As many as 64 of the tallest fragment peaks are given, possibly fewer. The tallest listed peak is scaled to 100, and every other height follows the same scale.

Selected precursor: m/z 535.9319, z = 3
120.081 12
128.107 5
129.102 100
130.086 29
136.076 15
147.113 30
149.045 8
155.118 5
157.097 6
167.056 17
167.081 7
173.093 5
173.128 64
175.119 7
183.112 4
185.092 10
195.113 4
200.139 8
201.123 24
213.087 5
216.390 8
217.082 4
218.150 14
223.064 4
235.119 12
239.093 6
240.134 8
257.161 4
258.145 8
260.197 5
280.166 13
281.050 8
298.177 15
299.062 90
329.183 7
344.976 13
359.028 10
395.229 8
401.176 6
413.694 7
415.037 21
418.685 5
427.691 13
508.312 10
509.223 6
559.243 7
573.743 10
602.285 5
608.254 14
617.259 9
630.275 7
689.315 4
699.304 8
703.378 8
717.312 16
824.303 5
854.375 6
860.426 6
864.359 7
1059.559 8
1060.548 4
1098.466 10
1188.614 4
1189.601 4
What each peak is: 147.113 y1, 260.197 y2, 401.176 b3, 559.243 b5, 630.275 b6, 717.312 b7, 854.375 b8, 427.691 b8^2, 509.223 b9^2, 573.743 b10^2, 617.259 b11^2, 129.102 y1-H2O, 130.086 y1-NH3, 699.304 b7-H2O, 418.685 b8-H2O^2, 608.254 b11-H2O^2, 602.285 a6, 136.076 immonium Y
Rank 1: REDSAASHYESILK
Reliability: 99%
Could also be: n/a
Modifications: none
Error: -3.5 ppm
Explained intensity: 36%
Backbone bonds with an ion: 10 of 13
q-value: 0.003
Measured neutral mass: 1604.774 Da
Residues whose order the peaks leave open: R1-D3, S4-A5

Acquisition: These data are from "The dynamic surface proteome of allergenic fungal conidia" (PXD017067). Recorded for this sample: organism: Alternaria alternata; material: resting conidia. Digestion protease: trypsin. Spectrometer: Q Exactive.